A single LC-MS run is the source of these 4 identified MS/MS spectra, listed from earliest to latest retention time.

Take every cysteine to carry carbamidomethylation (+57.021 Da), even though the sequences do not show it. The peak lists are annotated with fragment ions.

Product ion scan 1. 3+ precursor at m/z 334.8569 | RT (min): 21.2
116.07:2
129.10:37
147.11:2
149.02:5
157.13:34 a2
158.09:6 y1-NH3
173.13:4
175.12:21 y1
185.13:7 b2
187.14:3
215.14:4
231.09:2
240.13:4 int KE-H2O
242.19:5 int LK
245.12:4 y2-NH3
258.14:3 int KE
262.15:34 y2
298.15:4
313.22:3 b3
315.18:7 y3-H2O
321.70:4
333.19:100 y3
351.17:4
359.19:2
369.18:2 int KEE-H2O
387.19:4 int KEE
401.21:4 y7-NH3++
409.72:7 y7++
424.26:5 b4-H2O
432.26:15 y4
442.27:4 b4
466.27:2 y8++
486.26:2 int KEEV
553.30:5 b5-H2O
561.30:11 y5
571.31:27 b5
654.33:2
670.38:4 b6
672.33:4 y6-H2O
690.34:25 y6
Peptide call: ALKEEVASR [99%]
PTMs: none
Stretches of unproven order: none

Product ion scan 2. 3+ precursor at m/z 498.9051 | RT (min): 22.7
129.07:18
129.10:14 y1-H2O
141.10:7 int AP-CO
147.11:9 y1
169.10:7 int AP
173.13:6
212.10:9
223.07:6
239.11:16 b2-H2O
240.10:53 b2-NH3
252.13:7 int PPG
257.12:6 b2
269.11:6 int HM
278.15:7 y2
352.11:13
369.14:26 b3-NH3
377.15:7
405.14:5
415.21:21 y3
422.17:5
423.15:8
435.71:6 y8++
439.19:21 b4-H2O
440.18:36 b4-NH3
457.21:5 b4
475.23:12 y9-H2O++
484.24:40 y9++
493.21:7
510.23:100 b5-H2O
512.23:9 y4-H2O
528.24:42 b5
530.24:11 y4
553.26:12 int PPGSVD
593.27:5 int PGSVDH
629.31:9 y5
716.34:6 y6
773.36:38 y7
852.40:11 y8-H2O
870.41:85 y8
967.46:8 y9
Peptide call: QQEAAPPGSVDHMK [99%]
PTMs: none
Stretches of unproven order: E3-A4

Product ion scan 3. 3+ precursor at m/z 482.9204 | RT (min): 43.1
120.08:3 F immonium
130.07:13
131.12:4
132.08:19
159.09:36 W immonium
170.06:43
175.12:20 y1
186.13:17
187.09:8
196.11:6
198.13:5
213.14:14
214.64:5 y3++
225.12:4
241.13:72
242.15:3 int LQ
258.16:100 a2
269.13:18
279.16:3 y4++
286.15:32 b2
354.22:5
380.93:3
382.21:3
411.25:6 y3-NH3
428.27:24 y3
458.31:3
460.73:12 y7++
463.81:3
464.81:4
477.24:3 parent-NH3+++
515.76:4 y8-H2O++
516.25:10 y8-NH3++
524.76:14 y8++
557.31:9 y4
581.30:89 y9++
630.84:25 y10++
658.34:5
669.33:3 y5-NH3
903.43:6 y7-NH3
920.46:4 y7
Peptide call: WVLQSFEEPRR [99%]
PTMs: none
Stretches of unproven order: S5-E7, P9-R10

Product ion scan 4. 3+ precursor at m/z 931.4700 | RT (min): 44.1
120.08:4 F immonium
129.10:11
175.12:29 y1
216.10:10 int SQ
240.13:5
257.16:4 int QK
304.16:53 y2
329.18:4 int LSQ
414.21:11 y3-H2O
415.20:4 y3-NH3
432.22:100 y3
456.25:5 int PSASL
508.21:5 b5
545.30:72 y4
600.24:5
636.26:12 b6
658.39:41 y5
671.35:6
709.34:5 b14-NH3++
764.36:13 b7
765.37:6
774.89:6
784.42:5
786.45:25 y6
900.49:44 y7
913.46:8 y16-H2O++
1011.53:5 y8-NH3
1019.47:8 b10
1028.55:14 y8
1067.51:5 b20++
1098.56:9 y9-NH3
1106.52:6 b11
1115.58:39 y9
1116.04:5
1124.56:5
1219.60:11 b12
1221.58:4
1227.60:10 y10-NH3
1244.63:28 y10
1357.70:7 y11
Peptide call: SSEGFQKPSASLSQLESQNQLLQER at M+1 [90%]
PTMs: none
Stretches of unproven order: S1-F5, P8-A10, S13-Q14

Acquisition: Organism(s): Homo sapiens. Fragmentation was done with HCD.